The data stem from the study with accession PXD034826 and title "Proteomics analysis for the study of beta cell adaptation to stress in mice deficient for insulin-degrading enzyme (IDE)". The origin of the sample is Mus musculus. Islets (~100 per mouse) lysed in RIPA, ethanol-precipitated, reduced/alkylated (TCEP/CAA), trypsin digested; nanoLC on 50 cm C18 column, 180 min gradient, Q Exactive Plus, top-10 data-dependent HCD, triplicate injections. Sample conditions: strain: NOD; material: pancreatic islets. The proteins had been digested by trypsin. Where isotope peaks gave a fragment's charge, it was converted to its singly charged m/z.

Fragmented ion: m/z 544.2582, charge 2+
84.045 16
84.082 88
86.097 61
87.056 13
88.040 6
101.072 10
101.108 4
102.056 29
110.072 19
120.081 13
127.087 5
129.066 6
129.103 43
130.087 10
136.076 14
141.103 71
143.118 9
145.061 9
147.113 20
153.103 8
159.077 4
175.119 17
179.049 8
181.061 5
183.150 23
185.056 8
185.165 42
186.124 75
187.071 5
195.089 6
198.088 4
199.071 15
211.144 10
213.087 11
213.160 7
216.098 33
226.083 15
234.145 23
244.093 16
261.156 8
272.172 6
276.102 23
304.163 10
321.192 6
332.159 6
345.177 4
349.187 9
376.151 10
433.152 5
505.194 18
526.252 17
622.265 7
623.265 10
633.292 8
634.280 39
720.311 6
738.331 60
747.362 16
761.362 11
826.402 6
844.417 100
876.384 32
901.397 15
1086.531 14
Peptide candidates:
1. NEPLSNEER, very likely
Mass error: +7.1 ppm
Intensity explained: 30%
Measured neutral mass: 1086.502 Da
Termini: one end was not made by the enzyme
Peak labels:
immonium E-H2O: 84.045
immonium L/I: 86.097
a1: 87.056
immonium E: 102.056
y1: 175.119
a2: 216.098
b2-H2O: 226.083
b2: 244.093
y2: 304.163
y5: 634.280
y6: 747.362
y7-H2O: 826.402
y7: 844.417